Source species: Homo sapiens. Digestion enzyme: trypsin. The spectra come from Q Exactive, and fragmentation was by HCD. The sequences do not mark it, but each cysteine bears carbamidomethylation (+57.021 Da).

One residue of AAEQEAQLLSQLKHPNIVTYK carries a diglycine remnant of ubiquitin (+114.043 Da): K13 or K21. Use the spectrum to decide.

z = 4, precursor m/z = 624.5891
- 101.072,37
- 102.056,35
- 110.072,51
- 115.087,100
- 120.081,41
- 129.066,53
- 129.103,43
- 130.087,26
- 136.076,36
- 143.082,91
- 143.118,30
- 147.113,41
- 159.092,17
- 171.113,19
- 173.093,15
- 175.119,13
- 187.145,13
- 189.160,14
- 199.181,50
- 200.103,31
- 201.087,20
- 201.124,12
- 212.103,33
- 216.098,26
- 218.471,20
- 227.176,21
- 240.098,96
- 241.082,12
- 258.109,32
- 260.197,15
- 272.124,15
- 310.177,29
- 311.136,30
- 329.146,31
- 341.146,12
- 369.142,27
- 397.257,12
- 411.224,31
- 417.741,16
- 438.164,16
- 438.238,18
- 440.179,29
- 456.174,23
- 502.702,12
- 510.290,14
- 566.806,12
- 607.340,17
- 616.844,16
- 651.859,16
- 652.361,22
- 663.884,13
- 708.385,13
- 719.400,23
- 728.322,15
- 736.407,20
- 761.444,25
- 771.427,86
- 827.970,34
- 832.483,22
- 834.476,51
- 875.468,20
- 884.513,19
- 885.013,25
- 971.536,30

The fragment evidence, y1 at 147.113, y3 at 411.224 and y7 at 834.476, agrees with K13 but not with K21. The residue carrying it is K13: AAEQEAQLLSQLK(+114.04)HPNIVTYK.

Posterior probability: 0.99
Assigned peaks: 101.072: Q immonium; 102.056: E immonium; 110.072: H immonium; 115.087: a2; 129.103: y1-18; 130.087: y1-17; 136.076: Y immonium; 143.082: b2; 147.113: y1; 173.093: internal-AE-28; 199.181: internal-LL-28; 200.103: internal-AQ; 201.087: internal-AE; 201.124: internal-LS; 212.103: internal-PN; 216.098: internal-SQ; 227.176: internal-LL; 240.098: internal-EQ-18; 258.109: internal-EQ; 272.124: b3; 310.177: y2; 311.136: internal-AEQ-18; 329.146: internal-AEQ; 411.224: y3; 417.741: y7^2; 510.290: y4; 607.340: y9^2; 663.884: y10^2; 728.322: b7; 771.427: y12^2; 827.970: y13^2; 834.476: y7; 884.513: y14^2; 885.013: y14^2 M+1; 971.536: y8